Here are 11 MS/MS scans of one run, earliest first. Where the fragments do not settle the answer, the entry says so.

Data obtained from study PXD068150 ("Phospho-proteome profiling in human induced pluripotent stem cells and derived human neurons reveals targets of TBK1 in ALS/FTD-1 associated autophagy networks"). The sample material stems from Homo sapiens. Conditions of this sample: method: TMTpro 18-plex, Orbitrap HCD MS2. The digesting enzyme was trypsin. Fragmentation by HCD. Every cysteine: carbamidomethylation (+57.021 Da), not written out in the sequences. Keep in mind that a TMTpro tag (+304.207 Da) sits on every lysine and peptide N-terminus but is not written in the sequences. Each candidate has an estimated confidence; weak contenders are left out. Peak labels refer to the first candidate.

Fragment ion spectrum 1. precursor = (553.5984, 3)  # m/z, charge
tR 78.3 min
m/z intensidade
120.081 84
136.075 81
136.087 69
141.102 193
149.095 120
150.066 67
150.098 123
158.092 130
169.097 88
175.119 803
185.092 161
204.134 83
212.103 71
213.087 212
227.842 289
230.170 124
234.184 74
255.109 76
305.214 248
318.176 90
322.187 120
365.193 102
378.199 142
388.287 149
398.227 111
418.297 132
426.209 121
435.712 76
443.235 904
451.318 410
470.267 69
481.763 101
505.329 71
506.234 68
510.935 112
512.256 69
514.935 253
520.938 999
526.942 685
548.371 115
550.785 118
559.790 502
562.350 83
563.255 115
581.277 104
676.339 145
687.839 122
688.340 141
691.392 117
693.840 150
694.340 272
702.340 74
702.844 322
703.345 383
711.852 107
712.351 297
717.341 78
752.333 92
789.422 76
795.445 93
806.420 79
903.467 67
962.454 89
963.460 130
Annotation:
- y1-NH3, 158.092
- y1, 175.119
- cleaved tag, 305.214
- y7-H3PO4++, 378.199
- b1, 418.297
- y4-NH3, 426.209
- y8-H3PO4++, 435.712
- y4, 443.235
- b6++, 481.763
- b2, 505.329
- y5-H3PO4, 512.256
- p-H3PO4+++, 520.938
- b8-H3PO4++, 559.790
- b3, 562.350
- b4, 691.392
- b5, 806.420
Proposed peptide: ISGEDRSS[Phospho]PGNR (95%)

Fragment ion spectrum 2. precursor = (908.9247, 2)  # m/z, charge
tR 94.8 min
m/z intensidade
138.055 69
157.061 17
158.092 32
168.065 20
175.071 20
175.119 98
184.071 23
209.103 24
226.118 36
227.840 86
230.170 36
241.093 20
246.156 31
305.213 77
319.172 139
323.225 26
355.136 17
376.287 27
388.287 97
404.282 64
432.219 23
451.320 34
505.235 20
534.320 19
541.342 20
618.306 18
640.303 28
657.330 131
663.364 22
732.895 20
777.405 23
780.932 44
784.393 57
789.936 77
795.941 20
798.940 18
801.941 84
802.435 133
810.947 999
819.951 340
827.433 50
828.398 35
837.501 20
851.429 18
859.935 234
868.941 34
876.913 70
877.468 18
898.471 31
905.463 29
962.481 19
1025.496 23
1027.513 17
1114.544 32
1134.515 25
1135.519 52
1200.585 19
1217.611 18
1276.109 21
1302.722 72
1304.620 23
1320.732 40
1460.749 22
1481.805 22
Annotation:
- y1-NH3, 158.092
- y1, 175.119
- cleaved tag, 305.213
- y3, 319.172
- a1, 376.287
- b1, 404.282
- b2, 541.342
- y8-H3PO4, 784.393
- b5-H3PO4, 837.501
- p-H3PO4++, 859.935
Proposed peptide: VHAS[Phospho]RPAS[Phospho]LDSGR (70%); else VHAS[Phospho]RPASLDS[Phospho]GR (20%)

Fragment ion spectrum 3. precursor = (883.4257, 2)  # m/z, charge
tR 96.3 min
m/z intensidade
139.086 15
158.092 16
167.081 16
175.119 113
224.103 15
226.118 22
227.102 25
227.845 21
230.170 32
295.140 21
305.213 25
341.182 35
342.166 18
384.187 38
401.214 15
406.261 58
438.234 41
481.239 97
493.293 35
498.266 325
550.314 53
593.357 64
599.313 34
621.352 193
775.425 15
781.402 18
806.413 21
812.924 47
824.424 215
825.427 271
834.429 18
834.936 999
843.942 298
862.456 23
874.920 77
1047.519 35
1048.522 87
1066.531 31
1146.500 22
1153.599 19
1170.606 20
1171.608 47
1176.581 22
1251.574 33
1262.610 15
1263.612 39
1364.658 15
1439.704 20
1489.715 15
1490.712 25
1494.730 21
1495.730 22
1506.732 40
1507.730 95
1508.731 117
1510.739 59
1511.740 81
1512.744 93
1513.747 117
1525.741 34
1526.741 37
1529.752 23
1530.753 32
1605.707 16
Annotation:
- y1-NH3, 158.092
- y1, 175.119
- int. GAP, 226.118
- cleaved tag, 305.213
- y3-NH3, 384.187
- y3, 401.214
- b1, 406.261
- y4-NH3, 481.239
- b2, 493.293
- y4, 498.266
- b3, 550.314
- a4, 593.357
- y5, 599.313
- b4, 621.352
- b6, 775.425
- y7-H2O, 806.413
- y7, 824.424
- p-H3PO4++, 834.429
- y10-H3PO4, 1047.519
- b10-H3PO4, 1170.606
- y13-H3PO4, 1262.610
Proposed peptide: TSGAPGS[Phospho]PQTPPER (95%)

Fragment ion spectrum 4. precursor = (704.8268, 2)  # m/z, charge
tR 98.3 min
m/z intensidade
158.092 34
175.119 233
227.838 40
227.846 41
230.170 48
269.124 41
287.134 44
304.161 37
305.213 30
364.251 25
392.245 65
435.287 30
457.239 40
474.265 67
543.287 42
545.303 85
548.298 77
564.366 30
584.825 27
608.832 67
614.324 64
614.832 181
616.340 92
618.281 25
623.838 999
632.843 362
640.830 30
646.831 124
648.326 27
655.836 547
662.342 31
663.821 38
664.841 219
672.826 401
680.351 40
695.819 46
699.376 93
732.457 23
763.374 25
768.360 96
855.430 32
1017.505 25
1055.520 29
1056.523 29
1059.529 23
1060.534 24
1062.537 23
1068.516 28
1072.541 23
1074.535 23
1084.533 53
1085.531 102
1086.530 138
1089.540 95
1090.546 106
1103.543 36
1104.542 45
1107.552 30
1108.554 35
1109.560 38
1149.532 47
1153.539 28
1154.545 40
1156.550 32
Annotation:
- y1-NH3, 158.092
- y1, 175.119
- y2-NH3, 287.134
- y2, 304.161
- cleaved tag, 305.213
- a1, 364.251
- b1, 392.245
- y4-NH3, 457.239
- y4, 474.265
- y5, 545.303
- b3-H3PO4, 548.298
- y6, 616.340
- a3, 618.281
- p-H3PO4++, 655.836
- p-CH4SO++, 672.826
- p-H2O++, 695.819
- y7-CH4SO, 699.376
- y7, 763.374
Proposed peptide: SSS[Phospho]M[Oxidation]AAGLER (60%); else SS[Phospho]SM[Oxidation]AAGLER (40%)

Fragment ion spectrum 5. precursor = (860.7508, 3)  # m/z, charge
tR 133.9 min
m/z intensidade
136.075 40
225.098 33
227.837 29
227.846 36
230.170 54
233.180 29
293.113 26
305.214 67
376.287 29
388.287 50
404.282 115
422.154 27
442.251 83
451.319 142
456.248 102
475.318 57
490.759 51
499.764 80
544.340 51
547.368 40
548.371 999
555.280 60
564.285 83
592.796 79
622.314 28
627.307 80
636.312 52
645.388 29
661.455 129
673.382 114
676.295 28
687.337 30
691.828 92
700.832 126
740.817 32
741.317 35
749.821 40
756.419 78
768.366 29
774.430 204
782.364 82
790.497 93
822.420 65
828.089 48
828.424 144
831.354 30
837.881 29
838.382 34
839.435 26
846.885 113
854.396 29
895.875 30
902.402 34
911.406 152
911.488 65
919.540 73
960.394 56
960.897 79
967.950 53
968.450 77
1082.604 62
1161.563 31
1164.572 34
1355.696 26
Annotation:
- imm(Y), 136.075
- int. HS, 225.098
- int. EY, 293.113
- cleaved tag, 305.214
- a1, 376.287
- b1, 404.282
- int. EYE, 422.154
- y1, 451.319
- b6-H3PO4++, 456.248
- b2, 475.318
- b7-H3PO4++, 499.764
- b3-H3PO4, 544.340
- y2, 548.371
- b8-H3PO4++, 564.285
- b9-H3PO4++, 592.796
- b10-H3PO4++, 636.312
- y3, 661.455
- b4-H3PO4, 673.382
- b10-H2O++, 676.295
- b11-H3PO4++, 700.832
- b11-H2O++, 740.817
- b11-H2O++ 13C, 741.317
- b11++, 749.821
- b5-H3PO4, 774.430
- b12-H3PO4++, 782.364
- y4, 790.497
- p-H3PO4+++, 828.089
- b12++, 831.354
- b13-H3PO4++, 846.885
- b5-H2O, 854.396
- b13++, 895.875
- b14-H3PO4++, 911.406
- b6-H3PO4, 911.488
- y5, 919.540
- b14++, 960.394
- b14++ 13C, 960.897
- b15-H3PO4++, 967.950
- b15-H3PO4++ 13C, 968.450
- y6, 1082.604
- y9, 1355.696
Proposed peptide: VAS[Phospho]ETHSEGSEYEELPK (98%)

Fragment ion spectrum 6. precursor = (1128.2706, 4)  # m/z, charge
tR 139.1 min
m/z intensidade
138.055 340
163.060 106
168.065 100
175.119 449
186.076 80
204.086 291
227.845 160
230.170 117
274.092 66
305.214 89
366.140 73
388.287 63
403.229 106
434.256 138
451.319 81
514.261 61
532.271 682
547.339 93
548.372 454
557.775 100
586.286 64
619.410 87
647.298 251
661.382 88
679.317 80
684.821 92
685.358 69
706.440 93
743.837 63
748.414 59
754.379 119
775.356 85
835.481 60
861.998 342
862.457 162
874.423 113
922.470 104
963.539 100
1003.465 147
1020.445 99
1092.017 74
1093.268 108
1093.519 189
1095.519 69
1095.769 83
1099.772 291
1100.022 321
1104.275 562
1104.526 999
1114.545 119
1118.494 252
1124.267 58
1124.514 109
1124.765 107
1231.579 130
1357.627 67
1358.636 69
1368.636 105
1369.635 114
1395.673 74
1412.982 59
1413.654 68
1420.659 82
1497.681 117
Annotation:
- y1, 175.119
- cleaved tag, 305.214
- y3, 403.229
- b1, 434.256
- y4-H2O, 514.261
- y4, 532.271
- b2, 547.339
- b7++, 557.775
- b8++, 586.286
- b3, 661.382
- b10++, 679.317
- b11++, 743.837
- b4, 748.414
- b5, 862.457
- b7, 1114.545
- b10, 1357.627
- b10 13C, 1358.636
Proposed peptide: ELNSNHDGADETS[Phospho]EKEQQEAIEHIDEVQNEIDR (60%); else ELNSNHDGADET[Phospho]SEKEQQEAIEHIDEVQNEIDR (30%)

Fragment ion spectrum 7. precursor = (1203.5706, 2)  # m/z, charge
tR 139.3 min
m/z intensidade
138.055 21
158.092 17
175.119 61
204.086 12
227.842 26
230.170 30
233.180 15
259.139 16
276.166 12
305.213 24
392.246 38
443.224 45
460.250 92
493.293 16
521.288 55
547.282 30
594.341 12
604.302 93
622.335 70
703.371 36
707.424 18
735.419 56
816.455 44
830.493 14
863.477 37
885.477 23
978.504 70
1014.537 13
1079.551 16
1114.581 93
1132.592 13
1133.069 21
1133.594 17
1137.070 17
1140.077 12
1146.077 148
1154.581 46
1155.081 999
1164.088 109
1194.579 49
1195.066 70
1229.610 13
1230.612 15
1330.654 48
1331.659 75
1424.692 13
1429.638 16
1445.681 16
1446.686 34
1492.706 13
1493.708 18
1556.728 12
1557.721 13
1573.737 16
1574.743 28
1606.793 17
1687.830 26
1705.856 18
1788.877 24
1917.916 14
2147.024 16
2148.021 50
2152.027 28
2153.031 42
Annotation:
- y1-NH3, 158.092
- y1, 175.119
- y2-NH3, 259.139
- y2, 276.166
- cleaved tag, 305.213
- b1, 392.246
- y4-NH3, 443.224
- y4, 460.250
- a2, 493.293
- b2, 521.288
- y5, 547.282
- a3, 594.341
- y6, 604.302
- b3, 622.335
- y7, 703.371
- a4, 707.424
- b4, 735.419
- y8, 816.455
- b5, 863.477
- y9-H3PO4, 885.477
- b6, 978.504
- b7, 1079.551
- y11-H3PO4, 1114.581
- p-H3PO4++, 1154.581
- b8, 1194.579
- y12-H3PO4, 1229.610
- y12-H3PO4 13C, 1230.612
- y13-H3PO4, 1330.654
- y13-H3PO4 13C, 1331.659
- y14-H3PO4, 1445.681
- b11-H3PO4, 1492.706
- b11-H3PO4 13C, 1493.708
- y15-H3PO4, 1573.737
- y15-H3PO4 13C, 1574.743
Proposed peptide: SETIQDTDTQS[Phospho]LVGSPSTR (90%); else SETIQDTDT[Phospho]QSLVGSPSTR (5%)

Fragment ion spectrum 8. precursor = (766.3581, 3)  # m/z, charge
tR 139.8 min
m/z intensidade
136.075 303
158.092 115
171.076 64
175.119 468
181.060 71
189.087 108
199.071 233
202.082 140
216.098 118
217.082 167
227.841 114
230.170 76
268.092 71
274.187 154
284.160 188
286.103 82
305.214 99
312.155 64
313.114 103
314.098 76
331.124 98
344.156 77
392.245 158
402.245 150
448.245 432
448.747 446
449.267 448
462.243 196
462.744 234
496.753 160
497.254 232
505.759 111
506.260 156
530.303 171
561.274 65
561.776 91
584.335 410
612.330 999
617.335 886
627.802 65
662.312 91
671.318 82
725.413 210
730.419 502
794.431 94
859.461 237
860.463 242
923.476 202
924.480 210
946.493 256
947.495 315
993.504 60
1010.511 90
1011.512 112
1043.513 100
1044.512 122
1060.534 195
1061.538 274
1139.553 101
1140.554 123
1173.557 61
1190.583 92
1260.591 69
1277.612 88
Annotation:
- imm(Y), 136.075
- y1-NH3, 158.092
- y1, 175.119
- int. ES-CO, 189.087
- int. ES-H2O, 199.071
- int. NS, 202.082
- int. SQ, 216.098
- int. ES, 217.082
- y2, 274.187
- cleaved tag, 305.214
- int. SEN-H2O, 313.114
- int. SEN, 331.124
- int. SQQ, 344.156
- b1, 392.245
- y3, 402.245
- b2, 449.267
- y4, 530.303
- a3, 584.335
- b3, 612.330
- y5, 617.335
- b4, 725.413
- y6, 730.419
- b5-H3PO4, 794.431
- y7, 859.461
- y7 13C, 860.463
- b6-H3PO4, 923.476
- b6-H3PO4 13C, 924.480
- y8, 946.493
- b7-H3PO4, 1010.511
- b7-H3PO4 13C, 1011.512
- y9-NH3, 1043.513
- y9-NH3 13C, 1044.512
- y9, 1060.534
- b8-H3PO4, 1139.553
- b8-H3PO4 13C, 1140.554
Proposed peptide: SGYIS[Phospho]ESENSEISQQVR (98%)

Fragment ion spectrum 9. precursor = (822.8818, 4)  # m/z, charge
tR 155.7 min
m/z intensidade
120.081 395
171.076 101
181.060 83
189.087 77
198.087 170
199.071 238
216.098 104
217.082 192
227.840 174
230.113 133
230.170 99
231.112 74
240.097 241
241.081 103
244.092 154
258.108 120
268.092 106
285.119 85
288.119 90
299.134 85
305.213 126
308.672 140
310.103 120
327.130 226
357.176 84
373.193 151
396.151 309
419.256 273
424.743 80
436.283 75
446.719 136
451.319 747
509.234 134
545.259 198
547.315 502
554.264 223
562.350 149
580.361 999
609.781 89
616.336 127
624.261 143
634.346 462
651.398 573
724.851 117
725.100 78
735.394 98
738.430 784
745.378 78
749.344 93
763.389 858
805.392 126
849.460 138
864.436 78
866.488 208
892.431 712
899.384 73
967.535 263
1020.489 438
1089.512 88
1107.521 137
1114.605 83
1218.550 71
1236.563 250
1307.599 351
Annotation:
- imm(F), 120.081
- int. SE-CO, 189.087
- int. QS-H2O, 198.087
- int. SE-H2O, 199.071
- int. QS, 216.098
- int. SE, 217.082
- int. TQ, 230.113
- int. EQ-H2O, 240.097
- int. DQ, 244.092
- int. EQ, 258.108
- int. SEA, 288.119
- cleaved tag, 305.213
- int. QLD, 357.176
- b1, 419.256
- y5-H2O++, 424.743
- y1, 451.319
- b2, 547.315
- y2-H2O, 562.350
- y2, 580.361
- b3-H2O, 616.336
- b3, 634.346
- y3, 651.398
- a4, 735.394
- y4, 738.430
- b4-H2O, 745.378
- b4, 763.389
- y5-NH3, 849.460
- y12++, 864.436
- y5, 866.488
- b5, 892.431
- y6, 967.535
- b6, 1020.489
- b7-H2O, 1089.512
- b7, 1107.521
- y7, 1114.605
- b8-H2O, 1218.550
- b8, 1236.563
- b9, 1307.599
Proposed peptide: NQSEEQSEASS[Phospho]EQLDQFTQSAEK (75%); else NQSEEQSEAS[Phospho]SEQLDQFTQSAEK (25%)

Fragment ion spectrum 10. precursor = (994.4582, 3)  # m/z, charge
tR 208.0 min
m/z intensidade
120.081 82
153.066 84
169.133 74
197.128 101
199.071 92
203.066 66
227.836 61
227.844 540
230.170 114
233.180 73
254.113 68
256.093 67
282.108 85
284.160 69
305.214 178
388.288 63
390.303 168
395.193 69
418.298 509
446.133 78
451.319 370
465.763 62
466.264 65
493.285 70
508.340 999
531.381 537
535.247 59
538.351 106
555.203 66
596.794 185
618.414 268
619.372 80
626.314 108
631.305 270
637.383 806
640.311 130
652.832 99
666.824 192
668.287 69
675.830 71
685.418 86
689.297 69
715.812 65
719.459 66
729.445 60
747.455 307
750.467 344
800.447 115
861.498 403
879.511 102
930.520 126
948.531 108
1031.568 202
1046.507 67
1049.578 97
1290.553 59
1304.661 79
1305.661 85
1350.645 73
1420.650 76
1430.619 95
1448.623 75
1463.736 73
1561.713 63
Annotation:
- int. DS, 203.066
- cleaved tag, 305.214
- a1, 390.303
- b1, 418.298
- y1, 451.319
- y2, 508.340
- b2, 531.381
- b3, 618.414
- y3-H2O, 619.372
- y3, 637.383
- a4, 719.459
- b4-H2O, 729.445
- b4, 747.455
- y4, 750.467
- b5, 861.498
- y5, 879.511
- b6-H3PO4, 930.520
- y6-H3PO4, 948.531
- y6, 1046.507
- y7-H3PO4, 1049.578
- b8, 1290.553
- b10-H3PO4, 1350.645
- y10, 1420.650
- b10-H2O, 1430.619
- b10, 1448.623
- b11-H3PO4, 1463.736
- b11, 1561.713
Proposed peptide: IISENS[Phospho]M[Oxidation]DSAISDATS[Phospho]ELEGK (98%)

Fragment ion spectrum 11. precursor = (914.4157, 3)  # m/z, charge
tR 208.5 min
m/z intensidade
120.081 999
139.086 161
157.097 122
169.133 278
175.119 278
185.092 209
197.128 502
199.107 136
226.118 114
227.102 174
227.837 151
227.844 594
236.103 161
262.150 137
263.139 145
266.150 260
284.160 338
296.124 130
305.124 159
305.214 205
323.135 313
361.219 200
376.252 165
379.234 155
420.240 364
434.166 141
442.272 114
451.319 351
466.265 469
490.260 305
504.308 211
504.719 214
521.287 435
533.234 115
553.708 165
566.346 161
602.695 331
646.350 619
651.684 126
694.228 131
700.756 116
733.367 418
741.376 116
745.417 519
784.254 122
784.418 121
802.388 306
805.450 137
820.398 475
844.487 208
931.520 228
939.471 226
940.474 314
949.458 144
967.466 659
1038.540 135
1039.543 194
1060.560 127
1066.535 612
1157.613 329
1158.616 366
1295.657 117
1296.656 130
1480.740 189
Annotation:
- imm(F), 120.081
- int. VG, 157.097
- int. VP-CO, 169.133
- y1, 175.119
- int. PS, 185.092
- int. VP, 197.128
- int. TP, 199.107
- int. PE, 227.102
- y2, 262.150
- int. VPS-H2O, 266.150
- int. VPS, 284.160
- cleaved tag, 305.214
- y3, 361.219
- b1, 420.240
- y9++, 466.265
- y4, 490.260
- b2, 521.287
- y6, 646.350
- b4, 733.367
- y7, 745.417
- b5-H2O, 802.388
- b5, 820.398
- y8, 844.487
- y9, 931.520
- a6, 939.471
- b6-H2O, 949.458
- b6, 967.466
- a7, 1038.540
- y10, 1060.560
- b7, 1066.535
- y11, 1157.613
- y11 13C, 1158.616
Proposed peptide: DTPDSFVPSS[Phospho]S[Phospho]PESVVGVEVSR (45%); else DTPDSFVPS[Phospho]SS[Phospho]PESVVGVEVSR (45%); else DTPDSFVPS[Phospho]S[Phospho]SPESVVGVEVSR (10%)